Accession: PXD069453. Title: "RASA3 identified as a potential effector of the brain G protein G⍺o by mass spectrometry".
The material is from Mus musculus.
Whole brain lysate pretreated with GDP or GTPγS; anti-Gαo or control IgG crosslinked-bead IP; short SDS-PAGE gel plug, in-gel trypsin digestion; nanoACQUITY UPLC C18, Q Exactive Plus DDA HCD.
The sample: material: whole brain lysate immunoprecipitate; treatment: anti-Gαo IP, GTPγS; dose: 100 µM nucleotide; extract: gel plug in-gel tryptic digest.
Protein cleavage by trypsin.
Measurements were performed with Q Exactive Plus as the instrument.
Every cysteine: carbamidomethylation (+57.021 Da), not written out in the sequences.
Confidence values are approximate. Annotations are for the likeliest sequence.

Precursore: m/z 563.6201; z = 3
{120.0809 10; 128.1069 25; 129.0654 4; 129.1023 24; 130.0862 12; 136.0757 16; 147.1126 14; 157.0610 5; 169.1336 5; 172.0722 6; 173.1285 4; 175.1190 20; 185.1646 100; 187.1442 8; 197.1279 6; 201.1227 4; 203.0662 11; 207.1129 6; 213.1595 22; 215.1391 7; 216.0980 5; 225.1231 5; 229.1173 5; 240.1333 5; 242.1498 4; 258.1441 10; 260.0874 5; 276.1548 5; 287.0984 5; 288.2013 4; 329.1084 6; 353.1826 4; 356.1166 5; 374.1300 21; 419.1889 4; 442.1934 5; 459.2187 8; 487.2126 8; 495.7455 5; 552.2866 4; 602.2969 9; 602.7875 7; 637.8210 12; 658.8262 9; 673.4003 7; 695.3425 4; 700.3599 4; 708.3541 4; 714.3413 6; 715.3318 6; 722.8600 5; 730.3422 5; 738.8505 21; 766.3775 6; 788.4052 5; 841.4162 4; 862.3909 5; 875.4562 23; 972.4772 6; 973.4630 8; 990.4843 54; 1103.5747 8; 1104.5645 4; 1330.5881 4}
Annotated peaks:
ion	m/z
y1	147.1126
y2	276.1548
y5	673.4003
y7	875.4562
y8	990.4843
y8^2	495.7455
y9	1103.5747
y9^2	552.2866
y11^2	637.8210
y13^2	738.8505
b2	213.1595
y1-H2O	129.1023
y1-NH3	130.0862
y2-H2O	258.1441
y8-H2O	972.4772
y8-NH3	973.4630
y13-NH3^2	730.3422
a2	185.1646
GN internal	172.0722
IN(+0.98)-CO internal	201.1227
SD internal	203.0662
IN(+0.98) internal	229.1173
IQ internal	242.1498
SDG internal	260.0874
DGN internal	287.0984
SDGN internal	374.1300
Suggested sequence: LVSDGNIN(+0.98)SDRIQEK (99%)
Chemical formula: C69H117N21O28
Calculated mass: 1687.8377 Da
Precursor mass error: +0.5 ppm
Explained intensity: 61%
Bonds covered: 8 of 14
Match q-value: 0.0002
Protein's organism: Mus musculus
Residues whose order the peaks leave open: L1-V2, S3-D4, G5-N6, S9-D10, R11-Q13